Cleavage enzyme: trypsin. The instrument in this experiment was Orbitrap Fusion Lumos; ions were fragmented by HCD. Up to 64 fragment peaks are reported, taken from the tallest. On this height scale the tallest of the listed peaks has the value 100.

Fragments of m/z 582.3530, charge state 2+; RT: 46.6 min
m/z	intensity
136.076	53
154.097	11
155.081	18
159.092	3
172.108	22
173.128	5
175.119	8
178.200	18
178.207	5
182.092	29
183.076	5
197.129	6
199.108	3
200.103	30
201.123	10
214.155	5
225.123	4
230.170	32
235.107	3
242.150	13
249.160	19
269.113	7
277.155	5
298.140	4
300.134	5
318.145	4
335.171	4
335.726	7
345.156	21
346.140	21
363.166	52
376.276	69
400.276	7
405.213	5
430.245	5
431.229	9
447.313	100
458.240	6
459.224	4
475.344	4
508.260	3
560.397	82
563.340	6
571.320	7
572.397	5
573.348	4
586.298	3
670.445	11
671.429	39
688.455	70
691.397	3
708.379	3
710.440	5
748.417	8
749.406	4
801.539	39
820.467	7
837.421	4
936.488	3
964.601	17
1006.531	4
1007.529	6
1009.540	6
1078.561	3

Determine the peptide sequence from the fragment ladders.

The precursor ion at m/z 582.3530 carries charge 2+, so its neutral mass is 1162.691 Da.

y ladder from the C-terminus, baseline water + proton = 19.018:
y1 376.276: +357.258 = K(+229.16)
y2 447.313: +71.037 = A
y3 560.397: +113.084 = L/I
y4 688.455: +128.058 = Q
y5 801.539: +113.084 = L/I
y6 964.601: +163.062 = Y
Remainder from the last y ion to MH+: 199.10 = possibly A + Q

b series from the N-terminal end, starting value H+ (1.007):
b2 200.103: +199.096 = possibly A + Q
b3 363.166: +163.063 = Y

Reading, N- to C-terminus: (199.096 Da)YLQLAK[TMT6plex] (unresolved stretches are given as masses). Each L may be isoleucine.

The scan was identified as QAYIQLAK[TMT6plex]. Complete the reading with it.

Gap 199.096 -> QA (199.096)
Calculated mass 1162.691 Da; observed 1162.691 Da.

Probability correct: 99%
Labelled peaks: 376.276 y1, 447.313 y2, 560.397 y3, 688.455 y4, 801.539 y5, 964.601 y6, 200.103 b2, 363.166 b3, 670.445 y4-H2O, 671.429 y4-NH3, 182.092 b2-H2O, 183.076 b2-NH3, 345.156 b3-H2O, 346.140 b3-NH3, 458.240 b4-H2O, 459.224 b4-NH3, 586.298 b5-H2O, 172.108 a2, 335.171 a3, 573.348 p-H2O^2, 214.155 int(IQ-CO), 235.107 int(AY), 242.150 int(IQ), 249.160 int(YI-CO), 277.155 int(YI), 405.213 int(YIQ), 136.076 immonium Y, 230.170 whole tag